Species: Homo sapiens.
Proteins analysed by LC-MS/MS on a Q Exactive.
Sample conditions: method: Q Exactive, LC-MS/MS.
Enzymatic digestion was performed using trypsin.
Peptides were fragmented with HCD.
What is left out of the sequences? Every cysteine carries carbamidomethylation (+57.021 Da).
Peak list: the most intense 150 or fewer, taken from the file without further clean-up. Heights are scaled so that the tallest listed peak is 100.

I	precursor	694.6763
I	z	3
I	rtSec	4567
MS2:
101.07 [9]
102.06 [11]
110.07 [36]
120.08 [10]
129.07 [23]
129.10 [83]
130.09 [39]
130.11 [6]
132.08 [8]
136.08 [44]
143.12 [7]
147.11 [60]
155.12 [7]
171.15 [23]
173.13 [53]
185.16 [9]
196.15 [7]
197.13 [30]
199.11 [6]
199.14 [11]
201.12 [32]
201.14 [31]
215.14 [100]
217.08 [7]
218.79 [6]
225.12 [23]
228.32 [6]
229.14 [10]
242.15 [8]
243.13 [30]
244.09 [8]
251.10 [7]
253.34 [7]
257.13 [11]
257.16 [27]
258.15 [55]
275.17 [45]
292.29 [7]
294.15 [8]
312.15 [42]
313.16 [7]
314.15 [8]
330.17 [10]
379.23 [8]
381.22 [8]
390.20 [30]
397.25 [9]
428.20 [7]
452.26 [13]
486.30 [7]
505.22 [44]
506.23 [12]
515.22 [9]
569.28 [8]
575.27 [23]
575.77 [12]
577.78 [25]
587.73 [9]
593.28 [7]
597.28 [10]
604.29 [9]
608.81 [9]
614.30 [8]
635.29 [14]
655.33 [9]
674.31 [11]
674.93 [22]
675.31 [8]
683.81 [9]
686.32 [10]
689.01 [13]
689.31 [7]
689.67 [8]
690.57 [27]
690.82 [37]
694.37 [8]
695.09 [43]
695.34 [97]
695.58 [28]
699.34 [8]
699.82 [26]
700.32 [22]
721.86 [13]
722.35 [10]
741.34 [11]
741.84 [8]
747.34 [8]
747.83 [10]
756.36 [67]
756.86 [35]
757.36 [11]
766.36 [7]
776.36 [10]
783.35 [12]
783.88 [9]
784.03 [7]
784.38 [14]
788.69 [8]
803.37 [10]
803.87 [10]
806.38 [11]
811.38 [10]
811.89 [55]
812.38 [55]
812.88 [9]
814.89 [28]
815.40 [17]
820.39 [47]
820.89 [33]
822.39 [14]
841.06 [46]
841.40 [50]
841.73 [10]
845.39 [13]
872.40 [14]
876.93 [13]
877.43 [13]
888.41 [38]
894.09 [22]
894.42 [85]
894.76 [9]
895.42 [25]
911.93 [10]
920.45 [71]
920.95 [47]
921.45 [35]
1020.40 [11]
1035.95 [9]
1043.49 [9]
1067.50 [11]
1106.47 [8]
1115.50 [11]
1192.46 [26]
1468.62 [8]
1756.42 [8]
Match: ELSIQIEDERQHVN(+0.98)DQK
Confidence in the match: very high, 99%
Chemical formula: C86H140N26O34
Bond coverage: 12 of 16
From protein: Cingulin (CGN, Q9P2M7)
Position in protein: 1084-1100
Protein's organism: Homo sapiens
Neutral mass: 2081.007 Da
Order not shown by the fragments: E1-L2, E9-H12
Assigned peaks: 147.11 is y1, 275.17 is y2, 390.20 is y3, 505.22 is y4, 604.29 is y5, 577.78 is y9(2+), 635.29 is y10(2+), 699.82 is y11(2+), 756.36 is y12(2+), 820.39 is y13(2+), 876.93 is y14(2+), 920.45 is y15(2+), 243.13 is b2, 330.17 is b3, 129.10 is y1-18, 130.09 is y1-17, 257.16 is y2-18, 258.15 is y2-17, 811.38 is y13-18(2+), 811.89 is y13-17(2+), 911.93 is y15-17(2+), 225.12 is b2-18, 312.15 is b3-18, 102.06 is a1, 215.14 is a2, 689.01 is precursor-17(3+), 173.13 is int(LS-28), 201.12 is int(LS), 242.15 is int(IQ), 244.09 is int(DQ), 101.07 is imm(Q), 110.07 is imm(H), 130.11 is y1-18+i, 313.16 is b3-18+i, 700.32 is y11(2+)+i, 756.86 is y12(2+)+i, 757.36 is y12(2+)+2i, 820.89 is y13(2+)+i, 877.43 is y14(2+)+i, 920.95 is y15(2+)+i, 921.45 is y15(2+)+2i